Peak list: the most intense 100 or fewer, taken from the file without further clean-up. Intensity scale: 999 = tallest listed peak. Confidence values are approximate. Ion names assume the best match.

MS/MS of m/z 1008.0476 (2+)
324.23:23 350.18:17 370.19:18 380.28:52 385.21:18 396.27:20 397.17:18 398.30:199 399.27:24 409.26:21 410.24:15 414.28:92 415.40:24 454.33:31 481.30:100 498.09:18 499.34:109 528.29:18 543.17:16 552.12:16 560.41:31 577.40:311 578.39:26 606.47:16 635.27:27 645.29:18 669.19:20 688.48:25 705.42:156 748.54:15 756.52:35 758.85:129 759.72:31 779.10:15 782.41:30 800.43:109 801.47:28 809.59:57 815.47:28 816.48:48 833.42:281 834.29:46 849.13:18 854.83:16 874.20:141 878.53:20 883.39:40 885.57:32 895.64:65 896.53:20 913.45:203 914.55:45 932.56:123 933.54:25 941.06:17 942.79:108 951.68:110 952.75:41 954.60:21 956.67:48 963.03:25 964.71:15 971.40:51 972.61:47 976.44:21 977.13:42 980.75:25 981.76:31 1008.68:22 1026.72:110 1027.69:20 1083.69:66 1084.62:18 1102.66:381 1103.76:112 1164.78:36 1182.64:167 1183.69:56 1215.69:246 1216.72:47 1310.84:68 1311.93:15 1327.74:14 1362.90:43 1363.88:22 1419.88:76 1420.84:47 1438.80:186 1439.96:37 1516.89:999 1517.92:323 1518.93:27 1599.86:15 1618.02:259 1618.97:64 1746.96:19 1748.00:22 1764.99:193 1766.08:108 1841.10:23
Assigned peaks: 380.28 (b3-H2O) | 398.30 (b3) | 399.27 (b3 iso1) | 409.26 (y3) | 481.30 (b4-H2O) | 499.34 (b4) | 560.41 (y5-NH3) | 577.40 (y5) | 635.27 (b6-H2O) | 688.48 (y6-NH3) | 705.42 (y6) | 758.85 (y14 2+) | 782.41 (b7-H2O) | 800.43 (b7) | 801.47 (b7 iso1) | 809.59 (y15 2+) | 815.47 (y7-H2O) | 816.48 (y7-NH3) | 833.42 (y7) | 834.29 (y7 iso1) | 874.20 (y16-H2O 2+) | 885.57 (a8) | 895.64 (b8-H2O) | 913.45 (b8) | 932.56 (y8) | 933.54 (y8 iso1) | 942.79 (y17-H2O 2+) | 951.68 (y17 2+) | 1026.72 (b9) | 1027.69 (b9 iso1) | 1083.69 (b10) | 1102.66 (y10) | 1103.76 (y10 iso1) | 1164.78 (b11-H2O) | 1182.64 (b11) | 1183.69 (b11 iso1) | 1215.69 (y11) | 1216.72 (y11 iso1) | 1310.84 (b12) | 1311.93 (b12 iso1) | 1362.90 (y12) | 1363.88 (y12 iso1) | 1419.88 (y13) | 1438.80 (b13) | 1439.96 (b13 iso1) | 1516.89 (y14) | 1517.92 (y14 iso1) | 1618.02 (y15) | 1618.97 (y15 iso1) | 1746.96 (y16-H2O) | 1764.99 (y16) | 1766.08 (y16 iso1) | 1841.10 (b17)
Plausible peptides:
#1 LHFTPGFIIGVQQPASFR - 0.50
#2 LHFTPGFILGVQQPASFR - 0.50
Observed mass: 2014.081 Da

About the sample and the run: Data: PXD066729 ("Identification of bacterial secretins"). Digestion was done with trypsin. MS2 spectra: CID, acquired on LTQ Orbitrap Elite. Low-resolution MS/MS; allow 0.5 m/z on fragment masses.